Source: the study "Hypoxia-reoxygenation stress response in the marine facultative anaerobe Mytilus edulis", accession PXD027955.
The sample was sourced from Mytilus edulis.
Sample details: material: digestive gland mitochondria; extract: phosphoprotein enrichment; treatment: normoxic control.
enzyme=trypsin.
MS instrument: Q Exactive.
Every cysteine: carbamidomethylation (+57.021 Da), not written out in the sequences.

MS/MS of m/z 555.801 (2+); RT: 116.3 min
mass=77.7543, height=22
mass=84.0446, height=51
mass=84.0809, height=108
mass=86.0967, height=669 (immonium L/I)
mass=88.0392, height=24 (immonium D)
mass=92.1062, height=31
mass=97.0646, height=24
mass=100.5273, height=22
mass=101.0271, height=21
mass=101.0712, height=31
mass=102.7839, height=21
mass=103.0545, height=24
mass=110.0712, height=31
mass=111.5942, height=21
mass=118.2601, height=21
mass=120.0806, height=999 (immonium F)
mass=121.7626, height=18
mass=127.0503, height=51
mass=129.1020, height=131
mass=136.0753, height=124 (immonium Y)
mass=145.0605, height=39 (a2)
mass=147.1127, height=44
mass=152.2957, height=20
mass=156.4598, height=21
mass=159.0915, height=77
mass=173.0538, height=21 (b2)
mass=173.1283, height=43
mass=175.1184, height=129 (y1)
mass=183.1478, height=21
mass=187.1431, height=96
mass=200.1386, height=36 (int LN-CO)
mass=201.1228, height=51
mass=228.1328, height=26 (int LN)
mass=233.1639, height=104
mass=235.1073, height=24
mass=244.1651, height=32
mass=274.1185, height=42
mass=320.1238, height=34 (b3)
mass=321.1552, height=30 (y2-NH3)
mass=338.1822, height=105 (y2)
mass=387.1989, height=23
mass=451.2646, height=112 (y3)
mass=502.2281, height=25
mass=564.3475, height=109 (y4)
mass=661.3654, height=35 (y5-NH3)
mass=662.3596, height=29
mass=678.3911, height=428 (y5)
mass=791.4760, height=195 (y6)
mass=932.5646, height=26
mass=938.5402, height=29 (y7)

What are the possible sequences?
GDFLNLIYR, probability 0.99

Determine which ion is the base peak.
Peak m/z 120.0806 -> immonium F: the immonium ion of phenylalanine.

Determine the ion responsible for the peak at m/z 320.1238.
m/z 320.1238 is assigned as b3, that is, the first 3 residues (GDF), charge 1+.

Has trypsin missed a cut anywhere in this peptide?
No.